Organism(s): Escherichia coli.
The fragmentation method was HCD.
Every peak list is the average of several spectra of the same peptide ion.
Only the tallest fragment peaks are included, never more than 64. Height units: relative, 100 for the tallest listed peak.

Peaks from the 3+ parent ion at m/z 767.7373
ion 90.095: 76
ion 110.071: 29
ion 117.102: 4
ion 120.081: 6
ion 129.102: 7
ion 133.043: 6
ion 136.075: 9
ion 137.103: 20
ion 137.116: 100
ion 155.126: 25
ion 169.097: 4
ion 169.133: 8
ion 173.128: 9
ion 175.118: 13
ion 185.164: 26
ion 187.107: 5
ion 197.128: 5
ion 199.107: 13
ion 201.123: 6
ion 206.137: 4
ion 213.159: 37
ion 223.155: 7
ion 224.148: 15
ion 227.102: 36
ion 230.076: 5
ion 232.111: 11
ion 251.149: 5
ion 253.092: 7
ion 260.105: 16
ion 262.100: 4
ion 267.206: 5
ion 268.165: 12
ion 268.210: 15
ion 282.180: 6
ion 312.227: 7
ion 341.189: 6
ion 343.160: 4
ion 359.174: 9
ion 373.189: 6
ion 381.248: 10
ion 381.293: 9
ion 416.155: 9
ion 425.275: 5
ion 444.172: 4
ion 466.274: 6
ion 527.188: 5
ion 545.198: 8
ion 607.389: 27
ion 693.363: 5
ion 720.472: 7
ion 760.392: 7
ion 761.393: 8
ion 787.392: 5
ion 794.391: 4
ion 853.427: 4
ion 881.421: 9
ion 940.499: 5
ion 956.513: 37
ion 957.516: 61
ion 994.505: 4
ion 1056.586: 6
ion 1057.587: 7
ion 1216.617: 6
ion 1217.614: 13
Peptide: LSKEYDHIK[+15.9949]DVNDLPELLK[+15.9949]
Probability correct: 0.60
Other possibilities: anything else, probability 0.40
Interpreted peaks:
- 957.516: y8
- 1056.586: y9
- 201.123: b2
- 787.392: b13++
- 251.149: y4-NH3++
- 940.499: y8-NH3
- 173.128: a2
- 110.071: imm H
- 136.075: imm Y
- 1057.587: y9 isotope